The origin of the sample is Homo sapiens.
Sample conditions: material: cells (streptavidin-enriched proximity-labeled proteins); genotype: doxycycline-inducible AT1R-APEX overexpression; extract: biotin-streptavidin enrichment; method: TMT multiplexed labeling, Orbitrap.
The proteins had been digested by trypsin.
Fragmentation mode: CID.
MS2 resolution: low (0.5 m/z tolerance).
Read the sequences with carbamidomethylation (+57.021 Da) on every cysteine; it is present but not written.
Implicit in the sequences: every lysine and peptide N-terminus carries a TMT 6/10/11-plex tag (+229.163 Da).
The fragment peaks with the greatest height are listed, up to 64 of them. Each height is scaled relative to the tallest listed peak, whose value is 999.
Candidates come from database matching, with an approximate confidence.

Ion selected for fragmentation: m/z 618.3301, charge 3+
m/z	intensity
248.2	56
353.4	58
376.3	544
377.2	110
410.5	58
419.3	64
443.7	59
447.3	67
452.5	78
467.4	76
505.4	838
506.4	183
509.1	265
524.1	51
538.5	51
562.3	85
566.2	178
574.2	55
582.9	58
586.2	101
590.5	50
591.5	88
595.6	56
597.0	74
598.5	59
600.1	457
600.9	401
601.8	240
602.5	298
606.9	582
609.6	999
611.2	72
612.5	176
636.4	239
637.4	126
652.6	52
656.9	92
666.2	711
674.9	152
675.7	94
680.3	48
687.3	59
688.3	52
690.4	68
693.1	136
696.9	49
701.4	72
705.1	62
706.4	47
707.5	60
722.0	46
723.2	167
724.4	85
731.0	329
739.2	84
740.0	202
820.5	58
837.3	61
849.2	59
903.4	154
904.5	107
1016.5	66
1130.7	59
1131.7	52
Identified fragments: 376.3 y1 | 377.2 y1 isotope | 419.3 y5++ | 452.5 b6++ | 505.4 y2 | 506.4 y2 isotope | 509.1 b7++ | 566.2 b8++ | 586.2 b3 | 609.6 b9++ | 612.5 precursor-H2O+++ | 636.4 y3 | 637.4 y3 isotope | 674.9 b10++ | 687.3 b4 | 706.4 y4-NH3 | 723.2 y4 | 724.4 y4 isotope | 739.2 b11++ | 903.4 b6 | 904.5 b6 isotope | 1016.5 b7 | 1130.7 b8 | 1131.7 b8 isotope
Proposed peptide: DQLTTDLNSMEK
Confidence in the match: very strong
Modified residues: only the fixed ones | Elemental formula: C72[13C]8H135N17[15N]2O28S | Bond coverage: 8 of 11 | Species: Homo sapiens | Precursor neutral mass: 1851.968 Da